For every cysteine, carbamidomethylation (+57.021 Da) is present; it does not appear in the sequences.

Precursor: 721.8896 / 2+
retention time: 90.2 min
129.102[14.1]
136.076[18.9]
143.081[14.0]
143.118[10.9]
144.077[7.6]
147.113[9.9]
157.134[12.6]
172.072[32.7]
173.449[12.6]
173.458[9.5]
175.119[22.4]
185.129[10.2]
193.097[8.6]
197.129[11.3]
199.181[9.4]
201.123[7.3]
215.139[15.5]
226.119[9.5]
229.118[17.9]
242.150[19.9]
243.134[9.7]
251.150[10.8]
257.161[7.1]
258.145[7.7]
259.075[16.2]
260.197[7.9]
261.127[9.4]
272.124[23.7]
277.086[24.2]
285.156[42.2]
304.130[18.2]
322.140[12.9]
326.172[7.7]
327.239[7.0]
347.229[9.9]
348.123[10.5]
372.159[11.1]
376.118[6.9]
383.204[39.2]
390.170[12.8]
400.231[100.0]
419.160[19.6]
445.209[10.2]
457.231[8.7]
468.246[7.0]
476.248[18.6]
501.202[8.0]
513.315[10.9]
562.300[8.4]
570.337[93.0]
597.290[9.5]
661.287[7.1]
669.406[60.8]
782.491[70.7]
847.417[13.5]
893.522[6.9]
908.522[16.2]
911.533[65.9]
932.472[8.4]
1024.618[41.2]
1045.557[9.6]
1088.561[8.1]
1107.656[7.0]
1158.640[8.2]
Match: AAEM[Oxidation]LELVGIPGAR [99%]
Modified residues: oxidation on M4
Molecular formula: C62H107N17O20S
Theoretical neutral mass: 1441.7599 Da
Precursor mass error: +3.3 ppm
Cleavages seen: 10 of 13
From protein: ABC transporter, ATP-binding protein (oppD2, D5RBV0)
Residues the ladder does not order: P11-A13
Identified fragments: 143.08 b2, 175.12 y1, 215.14 internal-LE-CO, 226.12 internal-PGA, 243.13 internal-LE, 259.08 internal-EM[Oxidation]-H2O, 261.13 internal-M[Oxidation]L, 272.12 b3, 277.09 internal-EM[Oxidation], 348.12 internal-AEM[Oxidation], 372.16 internal-EM[Oxidation]L-H2O, 383.20 y4-NH3, 390.17 internal-EM[Oxidation]L, 400.23 y4, 419.16 b4, 468.25 b5-CH4SO, 513.32 y5, 570.34 y6, 597.29 b6-CH4SO, 661.29 b6, 669.41 y7, 782.49 y8, 893.52 y9-H2O, 911.53 y9, 1024.62 y10, 1107.66 y11-CH4SO

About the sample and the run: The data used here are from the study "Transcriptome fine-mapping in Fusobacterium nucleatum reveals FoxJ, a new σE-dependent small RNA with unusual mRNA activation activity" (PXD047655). Species: Fusobacterium nucleatum subsp. nucleatum ATCC 23726. The sample: strain: ATCC 23726; material: cells; genome: NZ_CP028109.1. Digestion enzyme: trypsin. Instrument used: Orbitrap Fusion. Fragmentation used: HCD.